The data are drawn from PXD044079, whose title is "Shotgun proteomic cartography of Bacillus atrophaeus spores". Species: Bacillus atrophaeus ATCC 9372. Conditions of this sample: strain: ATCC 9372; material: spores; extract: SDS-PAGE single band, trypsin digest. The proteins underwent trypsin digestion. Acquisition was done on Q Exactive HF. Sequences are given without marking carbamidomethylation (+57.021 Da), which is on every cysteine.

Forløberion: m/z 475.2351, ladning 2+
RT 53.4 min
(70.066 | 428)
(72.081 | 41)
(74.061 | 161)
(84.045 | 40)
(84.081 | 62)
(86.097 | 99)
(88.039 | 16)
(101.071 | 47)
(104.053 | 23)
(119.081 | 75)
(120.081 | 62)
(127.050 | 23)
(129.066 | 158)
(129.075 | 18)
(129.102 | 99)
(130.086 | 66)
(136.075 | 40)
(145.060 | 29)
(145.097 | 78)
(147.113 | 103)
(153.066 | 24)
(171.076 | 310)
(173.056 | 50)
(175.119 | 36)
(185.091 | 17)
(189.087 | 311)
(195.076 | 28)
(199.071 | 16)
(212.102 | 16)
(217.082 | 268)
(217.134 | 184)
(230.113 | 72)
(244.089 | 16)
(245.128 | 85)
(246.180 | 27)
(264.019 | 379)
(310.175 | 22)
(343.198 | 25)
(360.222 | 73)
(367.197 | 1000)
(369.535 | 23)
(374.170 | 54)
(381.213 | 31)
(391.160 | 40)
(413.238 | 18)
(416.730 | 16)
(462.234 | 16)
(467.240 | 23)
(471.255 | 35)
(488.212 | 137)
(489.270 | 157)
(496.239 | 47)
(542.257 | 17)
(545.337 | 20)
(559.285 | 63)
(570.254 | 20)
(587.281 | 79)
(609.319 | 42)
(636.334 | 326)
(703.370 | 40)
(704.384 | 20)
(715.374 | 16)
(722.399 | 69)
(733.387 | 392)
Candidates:
- TDPFENVK - very strong, 99%
PTMs: none | Elemental formula: C42H64N10O15 | Calculated mass: 948.4553 Da | Error: +0.4 ppm | Matched intensity: 68% | Protein: Quinol oxidase subunit 2 (BATR1942_17005, A0ABM5M2A7) | Taxon: Bacillus atrophaeus | Residues the ladder does not order: T1-D2
Matched peaks:
m/z 147.11: y1
m/z 246.18: y2
m/z 360.22: y3
m/z 489.27: y4
m/z 636.33: y5
m/z 733.39: y6
m/z 367.20: y6^2+
m/z 217.08: b2
m/z 129.10: y1-18
m/z 130.09: y1-17
m/z 343.20: y3-17
m/z 471.26: y4-18
m/z 715.37: y6-18
m/z 199.07: b2-18
m/z 74.06: a1
m/z 189.09: a2
m/z 217.13: PF-28 internal
m/z 245.13: PF internal
m/z 374.17: PFE internal
m/z 391.16: FEN internal
m/z 488.21: PFEN internal
m/z 587.28: PFENV internal
m/z 70.07: P immonium
m/z 72.08: V immonium
m/z 84.05: E-18 immonium
m/z 84.08: K-17 immonium
m/z 88.04: D immonium
m/z 120.08: F immonium